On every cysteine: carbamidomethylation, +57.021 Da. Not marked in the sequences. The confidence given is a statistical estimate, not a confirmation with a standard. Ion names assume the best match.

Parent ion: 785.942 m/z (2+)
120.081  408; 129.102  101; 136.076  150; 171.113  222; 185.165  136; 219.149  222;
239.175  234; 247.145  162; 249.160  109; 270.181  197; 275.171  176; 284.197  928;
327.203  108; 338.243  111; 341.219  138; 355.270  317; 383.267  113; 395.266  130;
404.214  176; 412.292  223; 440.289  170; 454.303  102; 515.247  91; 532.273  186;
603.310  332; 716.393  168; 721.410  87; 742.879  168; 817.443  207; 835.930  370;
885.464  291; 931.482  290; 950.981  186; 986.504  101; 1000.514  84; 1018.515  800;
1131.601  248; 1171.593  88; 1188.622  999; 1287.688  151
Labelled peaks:
- y3, 275.171
- y4, 404.214
- y5, 532.273
- y6, 603.310
- y7, 716.393
- y8, 817.443
- y9, 931.482
- y10, 1018.515
- y11, 1131.601
- y12, 1188.622
- y13, 1287.688
- b2, 171.113
- b3, 284.197
- b4, 383.267
- b5, 440.289
- y1-H2O, 129.102
- y5-NH3, 515.247
- y10-H2O, 1000.514
- y12-NH3, 1171.593
- a4, 355.270
- a5, 412.292
- internal GLV, 270.181
- internal GLVG, 327.203
Peptide call: LGLVGLSNTLAQEGAK
Assignment confidence: secure
Modified residues: none; Monoisotopic mass: 1569.8726 Da; Cleavages seen: 12 of 15; Source protein: Peroxisomal multifunctional enzyme type 2 (NEMVEDRAFT_v1g217427, A7STV7); Position in protein: 170-185; Taxon: Nematostella vectensis; Neutral mass: 1569.869 Da

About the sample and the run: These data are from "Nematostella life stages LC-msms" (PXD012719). Sample from Nematostella vectensis. Proteins were proteolysed with trypsin. Instrument and fragmentation method: Q Exactive, HCD.